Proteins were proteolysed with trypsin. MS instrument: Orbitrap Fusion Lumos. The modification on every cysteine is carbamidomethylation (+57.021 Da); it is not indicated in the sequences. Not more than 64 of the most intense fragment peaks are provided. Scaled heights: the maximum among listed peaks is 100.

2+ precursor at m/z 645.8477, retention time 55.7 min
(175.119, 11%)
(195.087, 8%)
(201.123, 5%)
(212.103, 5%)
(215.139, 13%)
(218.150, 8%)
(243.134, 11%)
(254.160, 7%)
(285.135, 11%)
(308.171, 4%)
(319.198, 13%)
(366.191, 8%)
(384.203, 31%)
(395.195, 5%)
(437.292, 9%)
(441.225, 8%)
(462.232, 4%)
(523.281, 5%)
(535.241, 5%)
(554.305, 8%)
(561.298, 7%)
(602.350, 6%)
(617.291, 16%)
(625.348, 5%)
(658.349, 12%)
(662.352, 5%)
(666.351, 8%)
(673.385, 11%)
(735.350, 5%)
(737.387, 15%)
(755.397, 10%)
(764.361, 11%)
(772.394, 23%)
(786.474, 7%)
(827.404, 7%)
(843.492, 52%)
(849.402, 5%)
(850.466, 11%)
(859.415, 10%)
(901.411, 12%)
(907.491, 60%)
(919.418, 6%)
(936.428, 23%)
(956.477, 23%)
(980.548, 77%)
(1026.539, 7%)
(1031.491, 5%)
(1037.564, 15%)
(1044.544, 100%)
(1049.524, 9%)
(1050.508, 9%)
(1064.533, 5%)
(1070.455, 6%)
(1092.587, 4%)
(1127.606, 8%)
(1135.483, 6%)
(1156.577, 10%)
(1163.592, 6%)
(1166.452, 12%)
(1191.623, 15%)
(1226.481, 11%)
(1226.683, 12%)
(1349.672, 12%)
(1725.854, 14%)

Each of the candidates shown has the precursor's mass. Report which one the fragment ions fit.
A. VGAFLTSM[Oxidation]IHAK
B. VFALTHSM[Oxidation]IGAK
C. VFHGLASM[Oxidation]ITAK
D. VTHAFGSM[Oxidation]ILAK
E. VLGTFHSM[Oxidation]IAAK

The answer is C. Matched b and y ion counts: 2 for A, 3 for B, 13 for C, 3 for D and 2 for E.

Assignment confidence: 99%
Matched peaks:
- y10+, 1044.54
- y10-CH4SO+, 980.55
- y9+, 907.49
- y9-CH4SO+, 843.49
- b3+, 384.20
- y11+, 1191.62
- y7+, 737.39
- y3+, 319.20
- y8+, 850.47
- y7-CH4SO+, 673.39
- b8+, 859.42
- y2+, 218.15
- b3-H2O+, 366.19
- y6+, 666.35
- b5+, 554.31
- b4+, 441.23
- y8-CH4SO+, 786.47
- y10-H2O+, 1026.54
- y6-CH4SO+, 602.35
- b6+, 625.35
- y2-NH3+, 201.12
- int. HGL, 308.17